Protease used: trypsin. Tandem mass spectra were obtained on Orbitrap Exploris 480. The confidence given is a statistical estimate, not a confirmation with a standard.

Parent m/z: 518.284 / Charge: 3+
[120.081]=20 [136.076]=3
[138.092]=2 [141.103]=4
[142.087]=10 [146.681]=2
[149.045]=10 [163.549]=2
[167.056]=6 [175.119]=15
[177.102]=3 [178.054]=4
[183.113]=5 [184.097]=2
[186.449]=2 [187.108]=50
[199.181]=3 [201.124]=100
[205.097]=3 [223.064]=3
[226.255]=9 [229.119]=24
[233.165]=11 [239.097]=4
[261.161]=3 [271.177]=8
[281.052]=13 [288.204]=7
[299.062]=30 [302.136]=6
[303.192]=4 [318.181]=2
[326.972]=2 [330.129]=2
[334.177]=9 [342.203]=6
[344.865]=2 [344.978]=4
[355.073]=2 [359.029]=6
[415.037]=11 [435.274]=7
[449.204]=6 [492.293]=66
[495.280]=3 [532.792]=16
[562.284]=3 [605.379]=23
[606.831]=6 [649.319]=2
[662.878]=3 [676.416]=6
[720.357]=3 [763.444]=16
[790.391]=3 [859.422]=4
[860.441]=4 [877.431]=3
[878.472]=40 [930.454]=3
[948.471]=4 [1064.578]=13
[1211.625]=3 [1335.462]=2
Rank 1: DLLFK[+58.0055]DSALGFLR
Estimated confidence: moderate
Fragment ions: 120.081 imm. F, 175.119 y1, 177.102 GF-CO internal, 201.124 a2, 205.097 GF internal, 229.119 b2, 233.165 LF-CO internal, 261.161 LF internal, 271.177 y2-NH3, 288.204 y2, 302.136 K[+58.0055]D internal, 303.192 y5++, 318.181 LGF internal, 334.177 FK[+58.0055] internal, 342.203 b3, 435.274 y3, 449.204 FK[+58.0055]D internal, 492.293 y4, 532.792 y9++, 562.284 LFK[+58.0055]D internal, 605.379 y5, 662.878 y11++, 676.416 y6, 763.444 y7, 790.391 b6, 859.422 b7-H2O, 877.431 b7, 878.472 y8, 930.454 b8-H2O, 948.471 b8, 1064.578 y9